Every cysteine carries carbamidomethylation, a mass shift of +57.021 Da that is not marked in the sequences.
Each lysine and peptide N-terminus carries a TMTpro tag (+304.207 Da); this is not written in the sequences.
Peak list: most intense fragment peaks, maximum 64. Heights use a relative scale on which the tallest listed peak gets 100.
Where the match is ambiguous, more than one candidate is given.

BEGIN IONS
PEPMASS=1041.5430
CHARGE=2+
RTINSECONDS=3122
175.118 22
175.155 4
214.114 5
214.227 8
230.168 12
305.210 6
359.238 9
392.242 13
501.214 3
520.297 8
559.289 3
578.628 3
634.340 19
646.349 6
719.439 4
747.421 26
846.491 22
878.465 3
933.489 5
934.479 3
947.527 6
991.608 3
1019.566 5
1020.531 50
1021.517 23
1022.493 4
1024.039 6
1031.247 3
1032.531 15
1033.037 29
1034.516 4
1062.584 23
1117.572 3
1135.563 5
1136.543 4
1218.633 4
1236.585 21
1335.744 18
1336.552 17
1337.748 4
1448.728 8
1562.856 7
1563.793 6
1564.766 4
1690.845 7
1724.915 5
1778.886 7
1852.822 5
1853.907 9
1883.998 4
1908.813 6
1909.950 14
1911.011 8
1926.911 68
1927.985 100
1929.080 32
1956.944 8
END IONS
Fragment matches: 175.118 y(1), 359.238 y(3), 646.349 y(6), 933.489 y(9), 1020.531 y(10), 1135.563 y(11), 1236.585 y(12), 1448.728 y(14), 1690.845 y(16), 392.242 b(1), 520.297 b(2), 634.340 b(3), 747.421 b(4), 846.491 b(5), 947.527 b(6), 1062.584 b(7), 1218.633 b(9)-H2O, 1032.531 p-H2O^2+, 1033.037 p-NH3^2+, 305.210 tag ion
Top candidate: SQNIVTDSSSLSAEAIR 99%
Theoretical neutral mass: 2081.0925 Da; Share of listed intensity explained: 42%; Backbone bonds with an ion: 11 of 16; Observed mass: 2081.071 Da; Order not fixed by the main ion series: S9-L11, S12-E14, A15-I16

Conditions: The study covers Homo sapiens and Bos taurus. The sample: strain: Expi293; material: cell line tryptic peptides; treatment: Tris quench. For digestion, trypsin was used. MS2 spectra: HCD, acquired on Orbitrap Ascend.